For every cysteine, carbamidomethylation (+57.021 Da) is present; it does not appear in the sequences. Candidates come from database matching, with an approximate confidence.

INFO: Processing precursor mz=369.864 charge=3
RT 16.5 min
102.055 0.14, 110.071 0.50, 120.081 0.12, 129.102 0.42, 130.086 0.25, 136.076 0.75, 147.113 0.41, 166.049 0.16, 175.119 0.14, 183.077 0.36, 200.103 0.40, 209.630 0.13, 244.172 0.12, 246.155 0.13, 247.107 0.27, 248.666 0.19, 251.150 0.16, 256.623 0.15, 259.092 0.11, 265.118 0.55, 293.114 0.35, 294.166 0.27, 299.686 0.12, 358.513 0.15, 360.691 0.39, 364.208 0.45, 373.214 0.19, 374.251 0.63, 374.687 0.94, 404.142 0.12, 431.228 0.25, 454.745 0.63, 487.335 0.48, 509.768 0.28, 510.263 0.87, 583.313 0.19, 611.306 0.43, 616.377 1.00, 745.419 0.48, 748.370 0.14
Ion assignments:
102.055	E immonium
129.102	y(1)-H2O
130.086	y(1)-NH3
136.076	Y immonium
147.113	y(1)
183.077	b(2)-NH3
200.103	b(2)
244.172	y(4)++
259.092	int. EE
265.118	int. YE-CO
293.114	int. YE
299.686	y(5)-H2O++
364.208	y(6)-H2O++
373.214	y(6)++
374.251	y(3)
454.745	y(7)++
487.335	y(4)
509.768	y(8)-H2O++
510.263	y(8)-NH3++
616.377	y(5)
745.419	y(6)
Putative peptide: AQYEEIARK
How sure: near certain
Alternatives: nothing close
Backbone bonds with an ion: 6 of 8
Order taken from the database: A1-Q2, A7-R8

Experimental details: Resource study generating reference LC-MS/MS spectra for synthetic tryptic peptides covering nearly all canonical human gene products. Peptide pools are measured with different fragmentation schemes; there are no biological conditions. Precursor fragmentation: HCD. Origin: chemical peptide synthesis.